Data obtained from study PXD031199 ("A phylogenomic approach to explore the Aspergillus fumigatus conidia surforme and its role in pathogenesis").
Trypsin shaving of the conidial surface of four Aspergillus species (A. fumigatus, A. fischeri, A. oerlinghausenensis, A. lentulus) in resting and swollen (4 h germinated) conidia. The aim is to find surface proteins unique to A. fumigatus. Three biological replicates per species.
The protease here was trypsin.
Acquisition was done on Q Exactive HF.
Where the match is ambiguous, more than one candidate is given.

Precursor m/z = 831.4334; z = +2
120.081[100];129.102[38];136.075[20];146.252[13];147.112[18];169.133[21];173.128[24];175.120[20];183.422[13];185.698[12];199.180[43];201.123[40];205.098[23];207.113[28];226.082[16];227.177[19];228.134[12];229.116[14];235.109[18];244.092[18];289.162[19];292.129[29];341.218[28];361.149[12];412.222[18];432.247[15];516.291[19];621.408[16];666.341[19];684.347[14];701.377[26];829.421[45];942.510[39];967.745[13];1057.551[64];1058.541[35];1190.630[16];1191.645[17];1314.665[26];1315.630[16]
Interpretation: LSFGSIDIQNANINR 99%
PTMs: none
Molecular formula: C71H116N22O24
Precursor mass error: -0.6 ppm
Bonds covered: 9 of 14
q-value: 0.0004
Assigned peaks: immonium F (120.081) | y9 (1057.551) | y7 (829.421) | b2 (201.123) | y8 (942.510) | int SFG (292.129) | int SF-CO (207.113) | y12 (1314.665) | y6 (701.377) | a2 (173.128) | int FG (205.098) | y1 (175.120) | y4 (516.291) | y2 (289.162) | int SF (235.109) | int ID (229.116) | y6-NH3 (684.347) | int NI (228.134)